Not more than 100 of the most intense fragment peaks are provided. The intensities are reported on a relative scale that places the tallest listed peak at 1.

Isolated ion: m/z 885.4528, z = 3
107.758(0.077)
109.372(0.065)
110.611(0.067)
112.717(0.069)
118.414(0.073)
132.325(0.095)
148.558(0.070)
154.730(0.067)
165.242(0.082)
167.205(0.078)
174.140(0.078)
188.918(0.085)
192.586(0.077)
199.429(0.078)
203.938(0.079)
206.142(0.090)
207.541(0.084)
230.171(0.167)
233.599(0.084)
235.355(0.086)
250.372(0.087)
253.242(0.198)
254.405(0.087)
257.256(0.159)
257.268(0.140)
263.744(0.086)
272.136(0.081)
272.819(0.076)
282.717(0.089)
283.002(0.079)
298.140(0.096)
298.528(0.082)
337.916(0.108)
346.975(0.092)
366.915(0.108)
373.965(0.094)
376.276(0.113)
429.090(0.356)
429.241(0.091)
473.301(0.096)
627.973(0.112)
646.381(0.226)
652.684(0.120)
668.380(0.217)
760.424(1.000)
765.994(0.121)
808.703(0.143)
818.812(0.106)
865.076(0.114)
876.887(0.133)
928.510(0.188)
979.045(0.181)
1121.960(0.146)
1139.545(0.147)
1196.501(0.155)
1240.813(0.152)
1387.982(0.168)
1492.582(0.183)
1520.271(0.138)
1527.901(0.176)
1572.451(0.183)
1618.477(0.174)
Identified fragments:
376.276,y1 +K(+229.16)
668.380,y3 +YE
646.381,b4
760.424,b5 +N
928.510,b7 +PA
298.140,internal PAE
230.171,cleaved tag
Call: (+229.16)-MTIANPAELDALMDEAAYEK(+229.16) (prob. 90%)
Precursor mass error: -0.7 ppm
Share of listed intensity explained: 24%
Protein match: Glycine cleavage system H protein (A0A3Q2DQR3)
Position in protein: 149-168
Species: Cyprinodon variegatus
Neutral mass: 2653.337 Da
Order not shown by the fragments: M1-A4, P6-A7, E8-A17, Y18-E19

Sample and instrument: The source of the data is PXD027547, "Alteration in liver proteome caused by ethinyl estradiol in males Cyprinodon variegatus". Source species: Cyprinodon variegatus. Sample details: run type: fraction series; material: liver; sex: male; TMT mix: 5 ethinyl estradiol 100 ng/L pools and 5 solvent control (DMSO) pools; time: 7 days exposure. Proteins were proteolysed with trypsin. The experiment used LTQ Orbitrap Elite as its mass spectrometer.